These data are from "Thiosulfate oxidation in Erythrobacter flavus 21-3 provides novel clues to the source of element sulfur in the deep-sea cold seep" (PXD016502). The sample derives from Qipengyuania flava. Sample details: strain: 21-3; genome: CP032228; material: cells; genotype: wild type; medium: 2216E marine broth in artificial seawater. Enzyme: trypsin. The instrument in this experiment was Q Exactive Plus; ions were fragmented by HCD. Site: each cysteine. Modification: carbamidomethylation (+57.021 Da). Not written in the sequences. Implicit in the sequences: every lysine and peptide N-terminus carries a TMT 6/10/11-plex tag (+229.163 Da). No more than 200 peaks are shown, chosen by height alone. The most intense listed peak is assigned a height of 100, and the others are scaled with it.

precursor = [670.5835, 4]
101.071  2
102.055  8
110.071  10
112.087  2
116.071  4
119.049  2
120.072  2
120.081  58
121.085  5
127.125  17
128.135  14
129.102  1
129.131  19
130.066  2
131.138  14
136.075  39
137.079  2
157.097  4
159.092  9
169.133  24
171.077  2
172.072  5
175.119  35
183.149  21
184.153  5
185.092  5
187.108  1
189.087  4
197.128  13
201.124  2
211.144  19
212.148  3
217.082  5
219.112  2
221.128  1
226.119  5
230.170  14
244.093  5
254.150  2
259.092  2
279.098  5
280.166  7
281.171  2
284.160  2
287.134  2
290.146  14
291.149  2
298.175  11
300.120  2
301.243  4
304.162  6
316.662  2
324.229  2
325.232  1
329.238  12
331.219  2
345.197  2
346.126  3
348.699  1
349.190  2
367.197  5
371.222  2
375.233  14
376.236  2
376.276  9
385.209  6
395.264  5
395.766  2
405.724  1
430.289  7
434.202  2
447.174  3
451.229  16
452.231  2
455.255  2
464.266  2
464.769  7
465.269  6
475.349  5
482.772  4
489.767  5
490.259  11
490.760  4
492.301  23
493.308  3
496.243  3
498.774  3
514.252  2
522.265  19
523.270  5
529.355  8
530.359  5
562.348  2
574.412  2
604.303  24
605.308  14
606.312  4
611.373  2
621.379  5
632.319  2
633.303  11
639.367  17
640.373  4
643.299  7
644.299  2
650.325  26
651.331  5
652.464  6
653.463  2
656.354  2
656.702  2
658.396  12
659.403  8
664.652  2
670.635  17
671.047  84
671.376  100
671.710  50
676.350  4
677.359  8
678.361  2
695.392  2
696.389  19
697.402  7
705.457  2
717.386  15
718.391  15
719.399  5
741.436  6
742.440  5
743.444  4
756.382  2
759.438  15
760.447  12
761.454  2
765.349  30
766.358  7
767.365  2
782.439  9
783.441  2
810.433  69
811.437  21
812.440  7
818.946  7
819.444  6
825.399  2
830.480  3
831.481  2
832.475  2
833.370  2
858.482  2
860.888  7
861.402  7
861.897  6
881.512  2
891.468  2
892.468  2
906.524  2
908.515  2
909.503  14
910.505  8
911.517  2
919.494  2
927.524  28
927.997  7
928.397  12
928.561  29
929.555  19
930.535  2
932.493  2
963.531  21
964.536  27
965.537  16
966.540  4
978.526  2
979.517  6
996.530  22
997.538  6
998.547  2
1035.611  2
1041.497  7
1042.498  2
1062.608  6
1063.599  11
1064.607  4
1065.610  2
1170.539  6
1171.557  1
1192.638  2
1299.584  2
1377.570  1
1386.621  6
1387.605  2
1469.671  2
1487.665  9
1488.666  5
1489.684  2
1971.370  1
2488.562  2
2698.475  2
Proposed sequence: VYFGNVSPVTSEELYDQAFER (confident, 99%)
Formula: C119[13C]4H180N27[15N]O39; Calculated mass: 2678.3067 Da; Share of listed intensity explained: 45%; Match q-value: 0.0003; Organism: Qipengyuania flava
Fragment annotation: Q immonium 101.071, E immonium 102.055, R-NH3 immonium 112.087, F immonium 120.081, F immonium isotope 121.085, reporter 127.125, reporter 128.135, reporter 129.131, reporter 131.138, Y immonium 136.075, Y immonium isotope 137.079, internal-SP-CO 157.097, internal-PV-CO 169.133, internal-TS-H2O 171.077, internal-GN 172.072, y1 175.119, internal-SP 185.092, internal-VS 187.108, internal-TS 189.087, internal-PV 197.128, internal-VT 201.124, internal-SE 217.082, internal-AF 219.112, y3++ 226.119, intact tag 230.170, internal-DQ 244.093, internal-EE 259.092, internal-YD 279.098, internal-PVT-H2O 280.166, internal-PVT-H2O isotope 281.171, internal-VSP 284.160, y2-NH3 287.134, internal-PVT 298.175, a1 301.243, y2 304.162, y5-H2O++ 316.662, b1 329.238, internal-SEE 346.126, internal-SPVT 385.209, y3-NH3 434.202, internal-TSEE 447.174, y3 451.229, y3 isotope 452.231, b2 492.301, b2 isotope 493.308, internal-PVTSE 514.252, y4 522.265, y4 isotope 523.270, a3 611.373, y5-H2O 632.319, y5-NH3 633.303, b3 639.367, b3 isotope 640.373, y5 650.325, y5 isotope 651.331, b4 696.389, y6 765.349, y6 isotope 766.358, y6 2nd isotope 767.365, a5 782.439, a5 isotope 783.441, b5 810.433, b5 isotope 811.437, b5 2nd isotope 812.440, a6 881.512, b6 909.503, b6 isotope 910.505, b6 2nd isotope 911.517, b7-H2O 978.526, b7-NH3 979.517, b7 996.530, b7 isotope 997.538, b7 2nd isotope 998.547, y8 1041.497, y8 isotope 1042.498, y9 1170.539, y10 1299.584, y11 1386.621, y12 1487.665, y12 isotope 1488.666